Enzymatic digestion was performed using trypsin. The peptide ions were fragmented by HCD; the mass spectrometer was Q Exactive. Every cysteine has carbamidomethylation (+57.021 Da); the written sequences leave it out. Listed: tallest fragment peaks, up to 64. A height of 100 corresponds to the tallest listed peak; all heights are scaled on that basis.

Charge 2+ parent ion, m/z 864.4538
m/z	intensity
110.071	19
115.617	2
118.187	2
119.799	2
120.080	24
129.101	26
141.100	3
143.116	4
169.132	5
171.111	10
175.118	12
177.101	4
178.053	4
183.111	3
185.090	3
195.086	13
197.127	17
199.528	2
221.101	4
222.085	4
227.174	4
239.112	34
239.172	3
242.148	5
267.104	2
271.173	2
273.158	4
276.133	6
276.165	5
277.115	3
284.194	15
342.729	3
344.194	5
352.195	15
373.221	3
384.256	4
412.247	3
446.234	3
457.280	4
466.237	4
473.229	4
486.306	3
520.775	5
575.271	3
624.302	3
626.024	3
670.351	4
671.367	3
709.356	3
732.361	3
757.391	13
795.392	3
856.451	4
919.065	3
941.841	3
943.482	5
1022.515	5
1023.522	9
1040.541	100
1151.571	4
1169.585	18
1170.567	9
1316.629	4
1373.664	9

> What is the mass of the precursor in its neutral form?
Using (m/z − 1.00728) × 2, the mass is 1726.893 Da.

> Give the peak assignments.
110.071 immonium H
120.080 immonium F
143.116 a2
171.111 b2
175.118 y1
185.090 int. PS
195.086 int. GH
242.148 int. GLA
276.133 int. AGF
276.165 y2
277.115 int. FE
284.194 b3
352.195 int. HLT
384.256 a5
412.247 b5
520.775 y10(2+)
670.351 y6
757.391 y7
856.451 y8
943.482 y9
1022.515 y10-18
1023.522 y10-17
1040.541 y10
1151.571 y11-18
1169.585 y11
1316.629 y12
1373.664 y13

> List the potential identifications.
{"LGLAGFEPSVSSGHLTR": "99%"}

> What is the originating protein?
Hydrogenase (SCO1073, Q9K426), residues 249 to 265.

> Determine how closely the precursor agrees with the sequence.
Calc. m/z 864.4574, error -4.2 ppm.